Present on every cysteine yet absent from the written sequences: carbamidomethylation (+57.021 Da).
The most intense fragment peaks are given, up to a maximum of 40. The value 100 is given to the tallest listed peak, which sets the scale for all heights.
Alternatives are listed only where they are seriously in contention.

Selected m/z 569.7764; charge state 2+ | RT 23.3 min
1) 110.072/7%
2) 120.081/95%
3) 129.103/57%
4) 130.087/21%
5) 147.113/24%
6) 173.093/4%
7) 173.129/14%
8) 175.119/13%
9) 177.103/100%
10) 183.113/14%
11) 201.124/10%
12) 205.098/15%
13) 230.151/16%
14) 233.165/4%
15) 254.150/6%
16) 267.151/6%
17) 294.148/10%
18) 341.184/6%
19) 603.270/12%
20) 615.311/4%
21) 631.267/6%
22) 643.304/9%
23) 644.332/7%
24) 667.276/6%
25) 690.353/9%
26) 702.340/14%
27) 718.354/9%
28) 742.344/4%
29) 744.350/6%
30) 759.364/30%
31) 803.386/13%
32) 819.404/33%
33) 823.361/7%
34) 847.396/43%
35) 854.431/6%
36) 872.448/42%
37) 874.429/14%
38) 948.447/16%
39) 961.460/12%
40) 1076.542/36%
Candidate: ISATVEESM(ox)R - highly likely, 90%
Modifications: oxidation on M9 | Elemental formula: C45H79N13O19S | Mass error: +4.1 ppm | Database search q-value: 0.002 | Protein match: Large ribosomal subunit protein bL21 (rplU, A0AA87NUY0) | Position in protein: 59-68 | Residues whose order the peaks leave open: I1-S2, A3-V5, E6-M9
Peak assignments: 173.129 (a2+), 175.119 (y1+), 183.113 (b2-H2O+), 201.124 (b2+), 254.150 (b3-H2O+), 603.270 (y5-CH4SO+), 667.276 (y5+), 702.340 (y6-CH4SO+), 803.386 (y7-CH4SO+), 874.429 (y8-CH4SO+), 961.460 (y9-CH4SO+)

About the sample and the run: Experimental condition: material: cell pellet. Peptides were produced with trypsin as the protease. The instrument used was Q Exactive.